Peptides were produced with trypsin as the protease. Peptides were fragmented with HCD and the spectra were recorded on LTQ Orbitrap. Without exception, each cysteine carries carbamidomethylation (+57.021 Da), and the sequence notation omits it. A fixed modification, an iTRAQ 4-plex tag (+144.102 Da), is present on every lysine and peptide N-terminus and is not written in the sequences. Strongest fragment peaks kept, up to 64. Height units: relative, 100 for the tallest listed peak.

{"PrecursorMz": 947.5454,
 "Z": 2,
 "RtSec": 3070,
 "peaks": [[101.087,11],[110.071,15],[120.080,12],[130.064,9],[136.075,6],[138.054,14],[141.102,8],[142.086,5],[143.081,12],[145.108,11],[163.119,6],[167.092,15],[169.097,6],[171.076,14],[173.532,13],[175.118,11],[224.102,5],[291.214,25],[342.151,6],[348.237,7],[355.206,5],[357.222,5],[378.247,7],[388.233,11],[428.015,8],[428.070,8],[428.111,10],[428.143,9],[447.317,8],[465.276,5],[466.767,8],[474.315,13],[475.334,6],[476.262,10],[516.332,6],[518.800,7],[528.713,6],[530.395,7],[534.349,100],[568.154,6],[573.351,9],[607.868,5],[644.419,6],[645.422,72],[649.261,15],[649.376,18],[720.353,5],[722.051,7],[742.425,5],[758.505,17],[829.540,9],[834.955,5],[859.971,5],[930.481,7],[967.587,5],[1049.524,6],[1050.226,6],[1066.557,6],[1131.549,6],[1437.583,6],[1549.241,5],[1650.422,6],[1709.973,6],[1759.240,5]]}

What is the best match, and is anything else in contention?
* IKDIAWTEDSKR 99%

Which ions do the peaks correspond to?
145.108: intact tag
175.118: y1
447.317: y2
530.395: b2
534.349: y3
645.422: b3
649.376: y4
758.505: b4
829.540: b5

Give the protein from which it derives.
WD repeat-containing protein 1 (WDR1, O75083), residues 105 to 116.